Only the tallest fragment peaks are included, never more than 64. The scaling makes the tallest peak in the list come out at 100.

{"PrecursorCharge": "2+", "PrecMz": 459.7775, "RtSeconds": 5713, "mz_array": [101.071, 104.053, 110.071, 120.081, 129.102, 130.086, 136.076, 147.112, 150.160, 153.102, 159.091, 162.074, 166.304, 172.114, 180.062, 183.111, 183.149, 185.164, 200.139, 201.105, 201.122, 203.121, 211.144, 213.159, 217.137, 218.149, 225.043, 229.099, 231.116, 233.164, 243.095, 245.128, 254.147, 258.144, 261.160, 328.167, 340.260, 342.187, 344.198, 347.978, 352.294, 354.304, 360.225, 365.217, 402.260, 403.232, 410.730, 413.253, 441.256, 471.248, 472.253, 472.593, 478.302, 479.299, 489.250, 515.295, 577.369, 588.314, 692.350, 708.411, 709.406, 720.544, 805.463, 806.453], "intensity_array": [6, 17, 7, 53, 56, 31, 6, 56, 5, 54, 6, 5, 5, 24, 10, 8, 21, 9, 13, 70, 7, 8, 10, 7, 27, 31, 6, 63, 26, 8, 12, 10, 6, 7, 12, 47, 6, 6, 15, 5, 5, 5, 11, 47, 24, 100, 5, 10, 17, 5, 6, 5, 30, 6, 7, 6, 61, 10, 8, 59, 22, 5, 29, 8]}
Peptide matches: {"IPMVIFAK": "near certain, 99%"}
Modified residues: none
Precursor mass error: -0.4 ppm
Share of listed intensity explained: 72%
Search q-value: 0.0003
Neutral mass: 917.540 Da
Order not shown by the fragments: none
Peaks accounted for:
- imm. M, 104.053
- imm. F, 120.081
- y1-H2O+, 129.102
- y1-NH3+, 130.086
- y1+, 147.112
- a2+, 183.149
- VI-CO internal, 185.164
- y2-H2O+, 200.139
- PM-CO internal, 201.105
- y2-NH3+, 201.122
- MV-CO internal, 203.121
- b2+, 211.144
- VI internal, 213.159
- y2+, 218.149
- PM internal, 229.099
- MV internal, 231.116
- IF-CO internal, 233.164
- IF internal, 261.160
- PMV internal, 328.167
- b3+, 342.187
- MVI internal, 344.198
- VIF internal, 360.225
- y3+, 365.217
- y7++, 403.232
- b4+, 441.256
- y4+, 478.302
- y5+, 577.369
- y6+, 708.411
- y7+, 805.463

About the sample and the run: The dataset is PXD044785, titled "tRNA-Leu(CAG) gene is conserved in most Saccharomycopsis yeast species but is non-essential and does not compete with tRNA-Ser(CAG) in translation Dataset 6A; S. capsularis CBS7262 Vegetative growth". Biological source: Saccharomycopsis capsularis. The sample: strain: CBS7262; material: cells; time: vegetative growth, 3 days; medium: YPD agar. The protease here was trypsin. MS/MS on Q Exactive, fragmentation by HCD.